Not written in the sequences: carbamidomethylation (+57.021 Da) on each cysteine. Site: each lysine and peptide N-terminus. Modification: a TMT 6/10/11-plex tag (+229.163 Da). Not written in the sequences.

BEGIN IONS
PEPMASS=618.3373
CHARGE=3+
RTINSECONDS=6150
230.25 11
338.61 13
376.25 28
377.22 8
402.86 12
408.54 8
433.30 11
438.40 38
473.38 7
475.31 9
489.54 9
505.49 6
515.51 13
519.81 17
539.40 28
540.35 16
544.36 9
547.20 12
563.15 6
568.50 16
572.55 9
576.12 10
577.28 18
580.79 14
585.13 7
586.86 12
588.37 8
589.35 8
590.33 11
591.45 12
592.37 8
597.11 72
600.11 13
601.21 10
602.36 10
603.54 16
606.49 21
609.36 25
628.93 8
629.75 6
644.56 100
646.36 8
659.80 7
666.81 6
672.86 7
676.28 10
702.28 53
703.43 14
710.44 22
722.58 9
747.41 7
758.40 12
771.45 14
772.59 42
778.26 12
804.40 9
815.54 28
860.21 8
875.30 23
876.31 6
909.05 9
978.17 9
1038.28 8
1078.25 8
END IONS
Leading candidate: M(+15.99)TVVQAYIGGIHYR, 99%
Modified residues: oxidation on M1; Calculated monoisotopic mass: 1851.9868 Da; Cleavages seen: 9 of 13; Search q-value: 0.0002; Protein match: Plasma membrane calcium-transporting ATPase 4 (ATP2B4, P23634); Protein's organism: Homo sapiens; Order taken from the database: M1-V3, Y13-R14
Fragment annotation:
* 408.54 = y7++
* 438.40 = b6++
* 475.31 = y3
* 519.81 = b7++
* 577.28 = b3
* 588.37 = y4
* 589.35 = y10++
* 676.28 = b4
* 702.28 = y6
* 703.43 = y6 M+1
* 758.40 = b12++
* 804.40 = b5
* 815.54 = y7
* 875.30 = b6
* 876.31 = b6 M+1
* 1038.28 = b7

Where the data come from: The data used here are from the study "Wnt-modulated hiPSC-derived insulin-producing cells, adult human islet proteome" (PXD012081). The sample comes from Homo sapiens. Sample conditions: run type: fraction series; material: hiPSC-derived pancreatic endocrine cells and adult pancreatic islets (mixed in TMT pool); extract: basic pH reversed-phase peptide fraction. Cleaved with trypsin. Fragmentation: CID; instrument: Orbitrap Fusion. Fragment tolerance: 0.5 m/z.